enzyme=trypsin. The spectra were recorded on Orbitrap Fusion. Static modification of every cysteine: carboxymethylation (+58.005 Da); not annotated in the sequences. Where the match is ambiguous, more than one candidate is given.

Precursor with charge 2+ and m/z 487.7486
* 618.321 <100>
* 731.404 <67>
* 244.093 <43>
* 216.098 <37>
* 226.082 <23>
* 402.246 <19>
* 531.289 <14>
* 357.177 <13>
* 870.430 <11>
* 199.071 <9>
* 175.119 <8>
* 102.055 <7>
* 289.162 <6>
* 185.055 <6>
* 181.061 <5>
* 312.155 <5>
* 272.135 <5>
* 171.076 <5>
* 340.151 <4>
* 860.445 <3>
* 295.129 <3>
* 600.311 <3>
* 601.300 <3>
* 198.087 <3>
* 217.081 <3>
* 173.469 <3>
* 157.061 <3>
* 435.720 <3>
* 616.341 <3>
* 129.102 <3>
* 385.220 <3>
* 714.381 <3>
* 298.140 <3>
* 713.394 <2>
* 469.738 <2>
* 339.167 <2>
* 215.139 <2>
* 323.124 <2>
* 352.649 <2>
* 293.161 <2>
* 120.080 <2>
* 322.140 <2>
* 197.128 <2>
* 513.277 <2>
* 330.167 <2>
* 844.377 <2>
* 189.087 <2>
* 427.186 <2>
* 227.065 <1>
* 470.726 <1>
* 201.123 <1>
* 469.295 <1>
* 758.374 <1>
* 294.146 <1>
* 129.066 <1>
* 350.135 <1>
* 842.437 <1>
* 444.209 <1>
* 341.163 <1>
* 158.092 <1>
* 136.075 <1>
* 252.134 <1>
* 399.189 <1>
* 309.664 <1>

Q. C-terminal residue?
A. Residue: arginine (R).

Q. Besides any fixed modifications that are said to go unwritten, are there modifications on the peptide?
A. No reportable modification.

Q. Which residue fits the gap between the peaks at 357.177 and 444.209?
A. Gap: 87.032 | Match: serine (S) | Residue mass: 87.032

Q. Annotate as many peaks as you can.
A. 175.119 y1 +R; 289.162 y2 +N; 402.246 y3 +L; 531.289 y4 +E; 618.321 y5 +S; 309.664 y5++; 731.404 y6 +I; 860.445 y7 +E; 244.093 b2 +NE; 357.177 b3 +I; 444.209 b4 +S; 158.092 y1-NH3; 272.135 y2-NH3; 385.220 y3-NH3; 513.277 y4-H2O; 600.311 y5-H2O; 601.300 y5-NH3; 713.394 y6-H2O; 714.381 y6-NH3; 842.437 y7-H2O; 226.082 b2-H2O; 227.065 b2-NH3; 339.167 b3-H2O; 340.151 b3-NH3; 427.186 b4-NH3; 216.098 a2; 189.087 internal SE-CO; 199.071 internal SE-H2O; 201.123 internal IS; 217.081 internal SE; 312.155 internal EIS-H2O; 330.167 internal EIS; 102.055 immonium E

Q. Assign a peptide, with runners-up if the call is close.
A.
1. NEISELNR	0.99

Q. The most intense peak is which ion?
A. The ion at m/z 618.321 is y5, corresponding to the last 5 residues (SELNR), charge 1+.